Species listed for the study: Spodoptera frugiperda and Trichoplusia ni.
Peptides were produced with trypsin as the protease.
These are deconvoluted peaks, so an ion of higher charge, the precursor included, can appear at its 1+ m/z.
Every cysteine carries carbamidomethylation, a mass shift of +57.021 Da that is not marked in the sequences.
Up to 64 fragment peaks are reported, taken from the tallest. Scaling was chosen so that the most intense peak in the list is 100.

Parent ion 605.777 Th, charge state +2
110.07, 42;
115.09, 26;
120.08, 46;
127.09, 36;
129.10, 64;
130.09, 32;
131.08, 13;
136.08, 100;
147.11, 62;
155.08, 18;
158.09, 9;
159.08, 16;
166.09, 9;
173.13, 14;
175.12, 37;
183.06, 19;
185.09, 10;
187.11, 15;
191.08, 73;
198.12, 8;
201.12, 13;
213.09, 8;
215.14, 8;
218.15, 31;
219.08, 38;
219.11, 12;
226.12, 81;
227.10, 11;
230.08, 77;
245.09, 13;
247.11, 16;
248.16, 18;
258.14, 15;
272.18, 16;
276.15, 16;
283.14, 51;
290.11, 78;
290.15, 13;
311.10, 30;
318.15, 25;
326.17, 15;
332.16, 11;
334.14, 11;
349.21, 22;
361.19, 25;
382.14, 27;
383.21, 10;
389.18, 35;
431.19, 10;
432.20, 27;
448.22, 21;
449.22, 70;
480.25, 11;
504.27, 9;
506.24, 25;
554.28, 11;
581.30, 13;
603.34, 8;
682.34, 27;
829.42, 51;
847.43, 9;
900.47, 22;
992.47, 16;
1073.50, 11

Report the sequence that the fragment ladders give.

The precursor at m/z 605.777, charge 2+, has a neutral mass of 1209.539 Da.

y ions in order from the C-terminus, measured from water plus a proton (19.018):
y1 147.11: +128.09 = K
y2 248.16: +101.05 = T
y3 349.21: +101.05 = T
y4 480.25: +131.04 = M
y5 581.30: +101.05 = T
y6 682.34: +101.04 = T
y7 829.42: +147.08 = F
y8 992.47: +163.05 = Y
From the last y ion up to MH+: 218.08 = a gap that fits A + M(+15.99), or M + S (order open)

Starting from a proton (1.007), the b series reads from the N-terminus:
b2 219.08: +218.07 = a gap that fits A + M(+15.99), or M + S (order open)
b3 382.14: +163.06 = Y

These singly charged ions give only part of the sequence: {218.07}YFTTMTTK.

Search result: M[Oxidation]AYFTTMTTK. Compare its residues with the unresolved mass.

218.07: M[Oxidation]A, 218.073 by calculation
Its calculated mass is 1209.541 Da, and the precursor gives 1209.539.

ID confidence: confident
Ion assignments:
147.11 y1
248.16 y2
349.21 y3
480.25 y4
581.30 y5
682.34 y6
829.42 y7
992.47 y8
219.08 b2
382.14 b3
129.10 y1-18
130.09 y1-17
155.08 b2-64
318.15 b3-64
191.08 a2
120.08 immonium F
136.08 immonium Y